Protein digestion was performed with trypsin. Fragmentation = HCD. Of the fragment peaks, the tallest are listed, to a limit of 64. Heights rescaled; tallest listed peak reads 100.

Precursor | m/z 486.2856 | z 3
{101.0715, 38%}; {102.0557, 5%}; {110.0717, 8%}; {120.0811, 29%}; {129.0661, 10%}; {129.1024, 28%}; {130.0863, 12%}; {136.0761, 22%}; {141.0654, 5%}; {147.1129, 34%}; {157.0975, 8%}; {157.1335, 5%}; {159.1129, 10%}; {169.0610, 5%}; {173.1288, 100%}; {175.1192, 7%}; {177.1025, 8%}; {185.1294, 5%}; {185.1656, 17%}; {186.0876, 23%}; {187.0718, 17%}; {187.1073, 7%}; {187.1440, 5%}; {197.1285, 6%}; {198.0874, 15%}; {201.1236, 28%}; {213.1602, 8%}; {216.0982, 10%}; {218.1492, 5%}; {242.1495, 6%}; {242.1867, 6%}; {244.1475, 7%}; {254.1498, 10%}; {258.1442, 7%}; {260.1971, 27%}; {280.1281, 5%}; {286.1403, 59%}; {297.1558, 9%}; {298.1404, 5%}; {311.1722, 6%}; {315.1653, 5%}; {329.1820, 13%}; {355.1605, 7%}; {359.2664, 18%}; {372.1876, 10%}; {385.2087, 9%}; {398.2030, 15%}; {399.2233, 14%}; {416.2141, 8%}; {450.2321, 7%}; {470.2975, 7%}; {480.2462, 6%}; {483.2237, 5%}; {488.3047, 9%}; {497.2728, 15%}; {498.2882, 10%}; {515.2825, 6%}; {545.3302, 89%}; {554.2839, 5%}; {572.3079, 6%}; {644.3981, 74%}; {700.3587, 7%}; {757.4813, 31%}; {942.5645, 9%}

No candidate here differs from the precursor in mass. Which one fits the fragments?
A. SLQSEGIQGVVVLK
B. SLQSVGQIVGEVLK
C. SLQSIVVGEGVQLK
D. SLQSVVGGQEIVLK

Answer: B (SLQSVGQIVGEVLK). The number of matched b and y ions is 6 for A, 14 for B, 5 for C and 8 for D.

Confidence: 0.99
Labelled peaks:
101.0715	immonium Q
102.0557	immonium E
129.1024	y1-18
130.0863	y1-17
147.1129	y1
157.0975	int VG
159.1129	int SV-28
169.0610	int GE-18
173.1288	a2
185.1656	int IV-28
186.0876	int GQ
187.0718	int GE
187.1073	int SV
198.0874	int QS-18
201.1236	b2
213.1602	int IV
216.0982	int QS
242.1495	int LQ
242.1867	y2-18
260.1971	y2
286.1403	int VGE
297.1558	int QSV-18
311.1722	b3-18
315.1653	int QSV
329.1820	b3
359.2664	y3
372.1876	int QSVG
385.2087	int VGEV
398.2030	b4-18
399.2233	int IVGE
416.2141	b4
470.2975	y4-18
488.3047	y4
497.2728	b5-18
515.2825	b5
545.3302	y5
572.3079	b6
644.3981	y6
700.3587	b7
757.4813	y7
942.5645	y9